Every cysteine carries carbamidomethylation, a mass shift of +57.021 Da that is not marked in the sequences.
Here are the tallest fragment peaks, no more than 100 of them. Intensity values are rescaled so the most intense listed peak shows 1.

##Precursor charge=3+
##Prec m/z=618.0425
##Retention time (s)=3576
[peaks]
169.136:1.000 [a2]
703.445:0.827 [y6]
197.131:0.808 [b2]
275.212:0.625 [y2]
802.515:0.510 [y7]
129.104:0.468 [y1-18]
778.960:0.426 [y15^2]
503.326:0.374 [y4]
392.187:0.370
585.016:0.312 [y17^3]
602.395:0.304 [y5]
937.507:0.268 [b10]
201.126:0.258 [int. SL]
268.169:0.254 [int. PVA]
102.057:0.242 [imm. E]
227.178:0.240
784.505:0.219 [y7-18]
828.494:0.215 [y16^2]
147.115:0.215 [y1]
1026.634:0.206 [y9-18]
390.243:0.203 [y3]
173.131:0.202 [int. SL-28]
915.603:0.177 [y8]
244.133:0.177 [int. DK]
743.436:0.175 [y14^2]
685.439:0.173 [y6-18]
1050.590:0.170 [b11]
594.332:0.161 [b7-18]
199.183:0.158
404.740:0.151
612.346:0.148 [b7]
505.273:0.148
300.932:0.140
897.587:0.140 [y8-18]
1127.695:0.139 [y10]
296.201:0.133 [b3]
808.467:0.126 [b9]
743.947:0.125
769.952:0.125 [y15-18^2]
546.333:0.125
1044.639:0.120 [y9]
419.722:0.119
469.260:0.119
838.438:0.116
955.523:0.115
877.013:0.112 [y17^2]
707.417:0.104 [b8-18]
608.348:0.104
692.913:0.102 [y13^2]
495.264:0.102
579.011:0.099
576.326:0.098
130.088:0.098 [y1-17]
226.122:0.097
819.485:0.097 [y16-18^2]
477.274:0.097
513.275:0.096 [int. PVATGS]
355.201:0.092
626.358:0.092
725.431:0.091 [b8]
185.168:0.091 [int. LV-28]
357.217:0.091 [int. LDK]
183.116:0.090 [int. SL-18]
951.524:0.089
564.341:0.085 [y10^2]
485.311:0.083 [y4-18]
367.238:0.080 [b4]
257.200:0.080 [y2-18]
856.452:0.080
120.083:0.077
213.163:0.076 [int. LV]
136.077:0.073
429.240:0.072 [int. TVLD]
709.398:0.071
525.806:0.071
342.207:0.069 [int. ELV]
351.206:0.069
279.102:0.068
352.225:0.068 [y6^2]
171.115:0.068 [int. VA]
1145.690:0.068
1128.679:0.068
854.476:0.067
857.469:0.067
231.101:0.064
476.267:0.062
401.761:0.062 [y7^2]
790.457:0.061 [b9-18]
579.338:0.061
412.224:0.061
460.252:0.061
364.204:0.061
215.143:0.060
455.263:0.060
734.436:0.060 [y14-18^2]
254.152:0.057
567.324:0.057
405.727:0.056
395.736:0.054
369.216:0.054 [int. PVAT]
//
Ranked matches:
1) VPVATGSLT[Dehydrated]ELVTVLDKK (85%)
Formula: C84H146N20O26
Matched intensity: 73%
Protein match: Glyceraldehyde-3-phosphate dehydrogenase (gap, A0A2R7ZY66)
Protein positions: 235-252
Residues the ladder does not order: G6-S7

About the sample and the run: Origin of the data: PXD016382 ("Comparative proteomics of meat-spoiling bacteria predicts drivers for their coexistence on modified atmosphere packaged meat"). Recorded for this sample: material: bacterial cells; medium: meat simulation medium; time: exponential growth phase. Digestion enzyme: trypsin. Instrument = Q Exactive HF-X; fragmentation = HCD.